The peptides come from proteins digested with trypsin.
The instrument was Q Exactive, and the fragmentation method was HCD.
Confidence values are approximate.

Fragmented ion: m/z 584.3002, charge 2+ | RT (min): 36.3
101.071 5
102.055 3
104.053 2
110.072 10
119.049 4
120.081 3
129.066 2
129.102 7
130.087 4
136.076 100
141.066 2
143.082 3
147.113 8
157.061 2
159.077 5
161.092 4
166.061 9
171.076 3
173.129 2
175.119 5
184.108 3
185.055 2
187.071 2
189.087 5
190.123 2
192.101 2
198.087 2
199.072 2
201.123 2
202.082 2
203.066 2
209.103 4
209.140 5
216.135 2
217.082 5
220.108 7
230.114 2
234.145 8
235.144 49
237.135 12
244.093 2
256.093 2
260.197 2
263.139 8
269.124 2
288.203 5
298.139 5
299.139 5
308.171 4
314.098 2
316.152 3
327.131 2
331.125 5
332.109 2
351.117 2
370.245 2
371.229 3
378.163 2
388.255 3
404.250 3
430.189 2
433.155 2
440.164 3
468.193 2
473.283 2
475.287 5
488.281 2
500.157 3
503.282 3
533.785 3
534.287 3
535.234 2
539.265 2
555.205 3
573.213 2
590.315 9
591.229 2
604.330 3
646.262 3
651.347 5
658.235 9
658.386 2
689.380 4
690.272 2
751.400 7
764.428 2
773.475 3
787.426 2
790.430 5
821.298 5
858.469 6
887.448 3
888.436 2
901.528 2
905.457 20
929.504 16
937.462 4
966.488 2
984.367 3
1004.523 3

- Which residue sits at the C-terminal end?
  The residue is lysine (K).

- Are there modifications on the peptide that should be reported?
  Modifications to report: none.

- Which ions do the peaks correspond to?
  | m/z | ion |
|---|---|
| 147.113 | y1 |
| 260.197 | y2 |
| 388.255 | y3 |
| 503.282 | y4 |
| 590.315 | y5 |
| 689.380 | y6 |
| 790.430 | y7 |
| 905.457 | y8 |
| 1004.523 | y9 |
| 263.139 | b2 |
| 378.163 | b3 |
| 129.102 | y1-H2O |
| 130.087 | y1-NH3 |
| 370.245 | y3-H2O |
| 371.229 | y3-NH3 |
| 887.448 | y8-H2O |
| 888.436 | y8-NH3 |
| 235.144 | a2 |
| 173.129 | int(TV-CO) |
| 185.055 | int(SD-H2O) |
| 189.087 | int(DT-CO) |
| 199.072 | int(DT-H2O) |
| 201.123 | int(TV) |
| 203.066 | int(SD) |
| 217.082 | int(DT) |
| 244.093 | int(DQ) |
| 298.139 | int(VDT-H2O) |
| 316.152 | int(VDT) |
| 331.125 | int(SDQ) |
| 101.071 | imm Q |
| 136.076 | imm Y |

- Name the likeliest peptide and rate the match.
  YVDTVSDQIK, probability 99%

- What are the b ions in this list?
  b2 and b3.